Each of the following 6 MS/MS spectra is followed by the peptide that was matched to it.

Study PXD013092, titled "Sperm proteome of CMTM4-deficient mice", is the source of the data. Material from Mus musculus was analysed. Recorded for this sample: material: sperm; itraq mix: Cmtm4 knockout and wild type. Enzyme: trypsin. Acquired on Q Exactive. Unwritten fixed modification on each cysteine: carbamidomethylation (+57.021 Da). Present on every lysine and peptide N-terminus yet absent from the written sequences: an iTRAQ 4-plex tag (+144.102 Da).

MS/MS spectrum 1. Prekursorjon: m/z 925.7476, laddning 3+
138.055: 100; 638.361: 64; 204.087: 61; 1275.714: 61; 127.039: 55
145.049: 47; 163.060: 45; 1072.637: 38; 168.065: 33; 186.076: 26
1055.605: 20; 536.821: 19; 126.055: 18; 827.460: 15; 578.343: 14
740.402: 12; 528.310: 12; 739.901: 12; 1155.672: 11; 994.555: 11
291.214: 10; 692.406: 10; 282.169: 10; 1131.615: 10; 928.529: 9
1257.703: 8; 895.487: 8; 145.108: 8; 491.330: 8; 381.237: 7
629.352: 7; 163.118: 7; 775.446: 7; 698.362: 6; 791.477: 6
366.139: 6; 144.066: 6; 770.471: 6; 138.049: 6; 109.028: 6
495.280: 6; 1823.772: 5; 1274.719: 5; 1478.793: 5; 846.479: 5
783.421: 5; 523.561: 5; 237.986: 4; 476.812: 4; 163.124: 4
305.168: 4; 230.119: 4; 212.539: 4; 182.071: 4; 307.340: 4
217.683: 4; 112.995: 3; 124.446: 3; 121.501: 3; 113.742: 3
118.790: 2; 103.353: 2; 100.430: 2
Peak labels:
- 138.06: ox HexNAc fragment
- 144.07: ox HexNAc fragment
- 145.11: tag ion
- 168.07: ox HexNAc-2H2O
- 186.08: ox HexNAc-H2O
- 204.09: ox HexNAc
- 282.17: b1
- 291.21: y1
- 366.14: ox HexHexNAc
- 381.24: b2
- 491.33: y3
- 495.28: b3
- 536.82: Y0++
- 638.36: Y1++
- 692.41: y5
- 739.90: Y2++
- 740.40: Y2++ isotope
- 791.48: y6
- 1072.64: Y0
- 1275.71: Y1
- 1478.79: Y2
Candidates, best first:
#1 HVN(HexNAc2Hex8)SSLK (highly likely)
Elemental formula: C105[13C]6H187N15[15N]2O63
Measured neutral mass: 2774.221 Da

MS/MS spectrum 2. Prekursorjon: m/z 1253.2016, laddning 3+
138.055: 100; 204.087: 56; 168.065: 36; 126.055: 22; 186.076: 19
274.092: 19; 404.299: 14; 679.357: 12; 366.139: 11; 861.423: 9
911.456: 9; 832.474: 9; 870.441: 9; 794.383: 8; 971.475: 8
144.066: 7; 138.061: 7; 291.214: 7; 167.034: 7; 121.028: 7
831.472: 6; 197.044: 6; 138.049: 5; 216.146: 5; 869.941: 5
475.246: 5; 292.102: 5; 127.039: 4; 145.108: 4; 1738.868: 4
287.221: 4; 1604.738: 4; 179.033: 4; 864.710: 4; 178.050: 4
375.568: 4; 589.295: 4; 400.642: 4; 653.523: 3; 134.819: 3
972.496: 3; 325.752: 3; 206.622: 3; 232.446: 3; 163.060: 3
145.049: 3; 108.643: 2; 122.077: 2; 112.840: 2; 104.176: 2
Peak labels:
- 138.06: ox HexNAc fragment
- 144.07: ox HexNAc fragment
- 145.11: tag ion
- 168.07: ox HexNAc-2H2O
- 186.08: ox HexNAc-H2O
- 204.09: ox HexNAc
- 216.15: b1
- 274.09: ox NeuAc-H2O
- 287.22: a2
- 291.21: y1
- 292.10: ox NeuAc
- 366.14: ox HexHexNAc
- 404.30: y2
- 475.25: b3
- 679.36: y4
- 794.38: y5
- 869.94: Y0++
- 870.44: Y0++ isotope
- 971.48: Y1++
- 1738.87: Y0
Candidates, best first:
#1 AVCNGSLVDCDLK, glycosylated (about 2019 Da of glycan, composition uncertain) (highly likely)
Measured neutral mass: 3756.583 Da

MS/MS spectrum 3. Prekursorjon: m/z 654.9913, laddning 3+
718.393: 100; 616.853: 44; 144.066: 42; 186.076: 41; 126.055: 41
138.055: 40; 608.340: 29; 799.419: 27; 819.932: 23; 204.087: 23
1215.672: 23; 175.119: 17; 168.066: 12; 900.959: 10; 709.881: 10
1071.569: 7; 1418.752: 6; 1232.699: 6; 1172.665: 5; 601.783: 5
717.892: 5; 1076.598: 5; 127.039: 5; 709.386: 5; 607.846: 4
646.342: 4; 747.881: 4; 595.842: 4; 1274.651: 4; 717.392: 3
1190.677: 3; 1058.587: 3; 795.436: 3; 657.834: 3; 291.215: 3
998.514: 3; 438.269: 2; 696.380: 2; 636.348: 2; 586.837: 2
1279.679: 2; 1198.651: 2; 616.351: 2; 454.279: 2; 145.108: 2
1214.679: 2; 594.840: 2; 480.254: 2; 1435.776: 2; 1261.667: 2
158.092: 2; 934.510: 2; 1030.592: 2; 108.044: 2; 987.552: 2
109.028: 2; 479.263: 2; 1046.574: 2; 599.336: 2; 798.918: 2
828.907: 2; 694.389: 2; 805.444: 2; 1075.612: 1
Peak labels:
- 138.06: ox HexNAc fragment
- 144.07: ox HexNAc fragment
- 145.11: tag ion
- 158.09: y1-NH3
- 168.07: ox HexNAc-2H2O
- 175.12: y1
- 186.08: ox HexNAc-H2O
- 204.09: ox HexNAc
- 438.27: b2
- 479.26: Y1+++
- 480.25: y4
- 616.85: Y0++
- 694.39: y6
- 718.39: Y1++
- 795.44: y7
- 934.51: y8-NH3
- 987.55: b7
- 1030.59: a8
- 1058.59: b8
- 1232.70: Y0
- 1435.78: Y1
Candidates, best first:
#1 HRTTLSFAR + O-linked sugar of composition HexNAc2Hex2 (+730.264 Da) (site open) (highly likely)
Measured neutral mass: 1961.952 Da

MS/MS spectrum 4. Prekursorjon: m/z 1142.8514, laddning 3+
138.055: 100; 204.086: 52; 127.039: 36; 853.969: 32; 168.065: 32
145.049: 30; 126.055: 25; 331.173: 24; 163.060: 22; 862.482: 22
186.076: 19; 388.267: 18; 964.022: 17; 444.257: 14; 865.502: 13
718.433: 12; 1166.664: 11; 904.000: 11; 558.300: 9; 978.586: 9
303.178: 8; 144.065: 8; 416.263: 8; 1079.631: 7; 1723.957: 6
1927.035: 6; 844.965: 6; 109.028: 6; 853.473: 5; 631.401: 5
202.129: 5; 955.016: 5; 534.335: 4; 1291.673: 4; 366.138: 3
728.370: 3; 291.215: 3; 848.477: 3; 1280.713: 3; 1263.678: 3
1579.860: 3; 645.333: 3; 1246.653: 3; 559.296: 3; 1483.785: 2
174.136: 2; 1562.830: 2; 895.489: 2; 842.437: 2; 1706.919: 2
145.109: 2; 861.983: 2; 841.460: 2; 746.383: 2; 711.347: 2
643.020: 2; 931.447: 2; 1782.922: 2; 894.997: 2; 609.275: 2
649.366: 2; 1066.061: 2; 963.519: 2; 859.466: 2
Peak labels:
- 138.06: ox HexNAc fragment
- 144.07: ox HexNAc fragment
- 145.11: tag ion
- 168.07: ox HexNAc-2H2O
- 174.14: a1
- 186.08: ox HexNAc-H2O
- 202.13: b1
- 204.09: ox HexNAc
- 291.22: y1
- 303.18: a2
- 331.17: b2
- 366.14: ox HexHexNAc
- 388.27: y2
- 416.26: a3
- 444.26: b3
- 558.30: b4
- 631.40: y4
- 643.02: Y1+++
- 645.33: b5
- 718.43: y5
- 728.37: b6-H2O
- 746.38: b6
- 841.46: b7-H2O
- 842.44: b7-NH3
- 848.48: y6-NH3
- 859.47: b7
- 862.48: Y0++
- 865.50: y6
- 964.02: Y1++
- 978.59: y7
- 1079.63: y8
- 1166.66: y9
- 1263.68: y10-NH3
- 1280.71: y10
- 1723.96: Y0
- 1927.04: Y1
Candidates, best first:
#1 GELN(HexNAc2Hex8)STLFSSRPK (highly likely)
Elemental formula: C134[13C]6H232N22[15N]2O73
Measured neutral mass: 3425.532 Da

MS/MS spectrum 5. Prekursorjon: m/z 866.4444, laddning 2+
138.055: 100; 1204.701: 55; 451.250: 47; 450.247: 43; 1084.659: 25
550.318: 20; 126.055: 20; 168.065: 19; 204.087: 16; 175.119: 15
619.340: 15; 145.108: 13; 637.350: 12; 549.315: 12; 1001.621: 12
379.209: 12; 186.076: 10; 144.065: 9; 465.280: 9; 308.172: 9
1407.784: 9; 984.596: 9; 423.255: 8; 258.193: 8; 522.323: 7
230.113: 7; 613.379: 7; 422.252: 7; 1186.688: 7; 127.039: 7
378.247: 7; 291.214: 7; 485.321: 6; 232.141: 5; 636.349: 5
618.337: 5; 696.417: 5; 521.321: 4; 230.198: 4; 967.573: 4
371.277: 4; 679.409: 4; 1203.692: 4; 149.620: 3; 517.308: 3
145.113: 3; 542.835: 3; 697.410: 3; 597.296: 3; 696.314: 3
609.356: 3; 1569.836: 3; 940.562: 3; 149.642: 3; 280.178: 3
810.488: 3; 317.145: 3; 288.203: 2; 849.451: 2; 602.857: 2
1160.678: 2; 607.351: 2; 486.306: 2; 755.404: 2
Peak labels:
- 138.06: ox HexNAc fragment
- 144.07: ox HexNAc fragment
- 145.11: tag ion
- 168.07: ox HexNAc-2H2O
- 175.12: y1
- 186.08: ox HexNAc-H2O
- 204.09: ox HexNAc
- 230.11: int QT
- 230.20: a1
- 258.19: b1
- 288.20: y2
- 371.28: b2
- 485.32: b3
- 517.31: y4
- 602.86: Y1++
- 613.38: b4
- 696.42: b5-H2O
- 810.49: b6-NH3
- 1001.62: Y0
- 1204.70: Y1
- 1407.78: Y2
- 1569.84: Y3
Candidates, best first:
#1 LLN(HexNAc2Hex2)QTLR (highly likely)
Elemental formula: C69[13C]3H126N15[15N]O32
Measured neutral mass: 1730.874 Da

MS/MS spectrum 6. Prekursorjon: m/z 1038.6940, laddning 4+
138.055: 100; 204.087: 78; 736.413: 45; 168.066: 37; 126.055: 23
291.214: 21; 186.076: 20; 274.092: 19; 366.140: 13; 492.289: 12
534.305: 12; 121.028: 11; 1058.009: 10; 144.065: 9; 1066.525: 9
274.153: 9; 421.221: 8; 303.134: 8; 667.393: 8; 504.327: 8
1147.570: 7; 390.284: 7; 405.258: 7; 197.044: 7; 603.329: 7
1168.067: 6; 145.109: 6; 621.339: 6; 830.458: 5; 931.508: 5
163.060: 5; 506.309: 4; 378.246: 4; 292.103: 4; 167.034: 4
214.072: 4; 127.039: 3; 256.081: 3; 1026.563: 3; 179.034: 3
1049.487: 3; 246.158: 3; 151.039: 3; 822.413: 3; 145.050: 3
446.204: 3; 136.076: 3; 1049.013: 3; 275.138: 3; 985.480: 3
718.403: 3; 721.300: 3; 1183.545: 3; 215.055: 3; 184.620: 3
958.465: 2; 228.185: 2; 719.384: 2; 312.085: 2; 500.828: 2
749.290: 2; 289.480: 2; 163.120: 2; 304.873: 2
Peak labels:
- 136.08: imm. Y
- 138.06: ox HexNAc fragment
- 144.07: ox HexNAc fragment
- 145.11: tag ion
- 168.07: ox HexNAc-2H2O
- 186.08: ox HexNAc-H2O
- 204.09: ox HexNAc
- 246.16: a1
- 274.15: b1
- 291.21: y1
- 366.14: ox HexHexNAc
- 390.28: y2
- 421.22: b2
- 504.33: y3
- 506.31: a3
- 534.31: b3
- 603.33: b4-H2O
- 621.34: b4
- 667.39: y4
- 822.41: b6
- 830.46: y5
- 931.51: y6
- 985.48: b7
- 1066.53: Y0++
- 1147.57: y8
- 1168.07: Y1++
- 1183.55: b9-H2O
Candidates, best first:
#1 EFLSSNYSETYYNVK with an N-glycan of about 2020 Da, composition not settled (highly likely)
Measured neutral mass: 4150.747 Da